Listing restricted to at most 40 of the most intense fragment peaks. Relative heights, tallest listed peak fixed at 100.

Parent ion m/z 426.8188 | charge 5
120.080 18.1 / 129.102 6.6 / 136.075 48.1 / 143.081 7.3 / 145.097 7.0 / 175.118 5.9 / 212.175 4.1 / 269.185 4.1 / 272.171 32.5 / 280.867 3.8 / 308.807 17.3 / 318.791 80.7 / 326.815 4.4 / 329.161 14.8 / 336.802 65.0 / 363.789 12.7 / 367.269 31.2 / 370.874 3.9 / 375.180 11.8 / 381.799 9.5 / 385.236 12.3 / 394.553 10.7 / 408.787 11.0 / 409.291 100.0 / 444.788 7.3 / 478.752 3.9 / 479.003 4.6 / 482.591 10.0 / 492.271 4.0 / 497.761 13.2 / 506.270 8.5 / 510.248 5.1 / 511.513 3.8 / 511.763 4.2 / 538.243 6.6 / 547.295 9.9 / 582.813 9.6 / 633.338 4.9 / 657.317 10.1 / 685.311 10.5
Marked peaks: 120.08 imm(F), 136.08 imm(Y), 175.12 y1, 272.17 y2, 370.87 y10 3+, 375.18 b3, 482.59 y13 3+, 497.76 y9-NH3 2+, 506.27 y9 2+, 510.25 a4, 538.24 b4, 547.30 y10-NH3 2+, 657.32 a5, 685.31 b5
Leading candidate: SMRYFFTSVSRPGRGEPR
Confidence: 90%
PTMs: none; Formula: C93H144N30O26S; Monoisotopic mass: 2129.0589 Da; Error: -0.6 ppm; Bond coverage: 7 of 17; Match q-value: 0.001; Protein: HLA class I histocompatibility antigen, A alpha chain (HLA-A, P04439); Taxon: Homo sapiens; Order not shown by the fragments: S1-R3, F6-S8, S10-E16

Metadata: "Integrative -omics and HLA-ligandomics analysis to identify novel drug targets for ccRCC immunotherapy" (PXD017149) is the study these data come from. Organism(s): Homo sapiens. Experimental condition: material: tumor tissue; clinical group: clear cell renal cell carcinoma; extract: HLA class II peptides (Tü39 and L243 immunoprecipitation). The peptides were not produced by a protease digestion step. Data were collected with HCD fragmentation on LTQ Orbitrap.